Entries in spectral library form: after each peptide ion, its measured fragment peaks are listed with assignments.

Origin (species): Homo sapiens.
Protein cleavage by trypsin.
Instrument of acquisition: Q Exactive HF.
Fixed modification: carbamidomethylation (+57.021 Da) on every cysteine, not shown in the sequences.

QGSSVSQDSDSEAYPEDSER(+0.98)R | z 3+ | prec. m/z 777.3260
175.12	22	y(1)
178.05	8	?
199.07	16	internal-SE-H2O
199.11	8	internal-PE-CO
210.03	15	?
216.10	8	internal-SQ
217.08	12	internal-SE
227.10	9	internal-PE
332.20	8	y(2)
366.66	10	?
423.70	19	?
424.19	9	?
436.69	10	y(7)-NH3++
441.21	11	b(5)-H2O
445.21	74	y(7)++
459.22	10	b(5)
517.30	8	?
526.74	12	y(8)++
533.18	10	?
548.28	13	y(4)
663.31	19	y(5)
732.32	36	?
762.71	32	?
768.82	8	?
771.37	23	?
772.02	8	?
792.35	13	y(6)
846.40	58	?
872.38	41	y(7)-NH3
889.40	100	y(7)
895.39	11	?
966.42	10	?
991.40	11	b(10)
1009.46	10	?
1012.51	21	?
1052.47	14	y(8)
1060.42	8	b(11)-H2O
1207.48	8	b(12)
1260.50	11	b(13)-H2O
1278.51	16	b(13)
Probability: 85%